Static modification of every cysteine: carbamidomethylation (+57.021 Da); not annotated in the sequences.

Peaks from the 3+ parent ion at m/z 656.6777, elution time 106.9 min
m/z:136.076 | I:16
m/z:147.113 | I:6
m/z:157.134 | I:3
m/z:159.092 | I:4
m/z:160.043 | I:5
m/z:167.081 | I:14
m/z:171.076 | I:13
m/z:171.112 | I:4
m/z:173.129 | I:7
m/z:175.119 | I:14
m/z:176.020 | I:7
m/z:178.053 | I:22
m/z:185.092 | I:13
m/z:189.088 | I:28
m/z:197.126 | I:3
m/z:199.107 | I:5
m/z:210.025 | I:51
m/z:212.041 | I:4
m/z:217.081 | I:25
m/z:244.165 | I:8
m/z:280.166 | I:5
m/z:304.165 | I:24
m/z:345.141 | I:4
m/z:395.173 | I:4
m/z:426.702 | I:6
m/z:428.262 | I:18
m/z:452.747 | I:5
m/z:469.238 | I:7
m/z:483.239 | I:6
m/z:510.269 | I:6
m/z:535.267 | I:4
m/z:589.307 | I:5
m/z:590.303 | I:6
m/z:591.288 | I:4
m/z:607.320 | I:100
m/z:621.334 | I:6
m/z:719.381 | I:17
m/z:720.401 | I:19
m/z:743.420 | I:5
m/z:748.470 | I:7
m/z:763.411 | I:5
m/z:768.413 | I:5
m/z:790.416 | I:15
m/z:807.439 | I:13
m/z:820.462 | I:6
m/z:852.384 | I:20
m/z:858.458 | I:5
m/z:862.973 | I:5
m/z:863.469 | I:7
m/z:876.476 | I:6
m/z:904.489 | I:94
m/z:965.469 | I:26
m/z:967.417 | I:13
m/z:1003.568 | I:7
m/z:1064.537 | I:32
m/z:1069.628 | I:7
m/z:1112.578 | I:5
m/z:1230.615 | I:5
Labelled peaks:
ion	m/z
y1	175.119
y4	510.269
y5	607.320
y5(2+)	304.165
y6	720.401
y7	807.439
y8	904.489
y8(2+)	452.747
y9	1003.568
y15(2+)	876.476
b2	217.081
b3	345.141
b7	852.384
b7(2+)	426.702
b8	965.469
b8(2+)	483.239
b9	1064.537
y5-H2O	589.307
y7-NH3	790.416
b11-H2O	1230.615
a2	189.088
int. PS-H2O	167.081
int. PT-CO	171.112
int. PS	185.092
int. PT	199.107
Candidate: SEQLQEHLVPSIPTFSR
ID confidence: 0.99
Mods: none | Formula: C87H138N24O28 | Calculated mass: 1967.0112 Da | Intensity explained: 63% | Backbone bonds with an ion: 10 of 16 | Neutral mass: 1967.011 Da

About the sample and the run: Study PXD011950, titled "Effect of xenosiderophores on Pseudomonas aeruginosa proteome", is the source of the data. The sample derives from Pseudomonas aeruginosa PAO1. Sample conditions: strain: PAO1; material: cell lysate; medium: iron-starvation medium. Protein digestion was performed with trypsin. What were the spectra measured on? Q Exactive.